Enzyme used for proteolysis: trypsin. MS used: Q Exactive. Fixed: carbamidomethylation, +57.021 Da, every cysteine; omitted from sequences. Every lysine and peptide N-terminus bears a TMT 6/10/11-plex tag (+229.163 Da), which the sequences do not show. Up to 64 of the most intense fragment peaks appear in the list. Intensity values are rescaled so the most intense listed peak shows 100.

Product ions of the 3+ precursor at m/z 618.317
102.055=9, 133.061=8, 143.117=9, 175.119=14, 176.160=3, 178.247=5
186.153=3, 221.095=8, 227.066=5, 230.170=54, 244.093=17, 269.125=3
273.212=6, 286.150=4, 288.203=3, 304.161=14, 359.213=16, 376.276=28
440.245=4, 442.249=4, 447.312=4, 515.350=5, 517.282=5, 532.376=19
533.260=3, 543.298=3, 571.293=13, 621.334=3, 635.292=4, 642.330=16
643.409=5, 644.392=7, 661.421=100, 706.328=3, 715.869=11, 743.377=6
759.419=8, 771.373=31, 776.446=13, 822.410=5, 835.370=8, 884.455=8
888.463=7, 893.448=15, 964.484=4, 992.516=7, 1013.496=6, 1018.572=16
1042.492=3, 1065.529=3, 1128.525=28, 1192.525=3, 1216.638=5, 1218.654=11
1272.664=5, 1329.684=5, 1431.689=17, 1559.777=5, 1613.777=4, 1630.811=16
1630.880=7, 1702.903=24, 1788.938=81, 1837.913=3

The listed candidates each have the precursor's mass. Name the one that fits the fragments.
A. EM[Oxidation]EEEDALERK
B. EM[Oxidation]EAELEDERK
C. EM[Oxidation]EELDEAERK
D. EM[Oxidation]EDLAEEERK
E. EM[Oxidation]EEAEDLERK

The answer is B.

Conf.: 0.99
Assigned peaks:
m/z 102.055: Imm-E
m/z 230.170: cleaved tag
m/z 359.213: b1
m/z 376.276: y1
m/z 442.249: b2-CH4SO
m/z 515.350: y2-NH3
m/z 532.376: y2
m/z 571.293: b3-CH4SO
m/z 635.292: b3
m/z 642.330: b4-CH4SO
m/z 643.409: y3-H2O
m/z 644.392: y3-NH3
m/z 661.421: y3
m/z 706.328: b4
m/z 759.419: y4-NH3
m/z 771.373: b5-CH4SO
m/z 776.446: y4
m/z 835.370: b5
m/z 884.455: b6-CH4SO
m/z 888.463: y5-NH3
m/z 1013.496: b7-CH4SO
m/z 1018.572: y6
m/z 1128.525: b8-CH4SO
m/z 1192.525: b8
m/z 1218.654: y8
m/z 1329.684: y9-H2O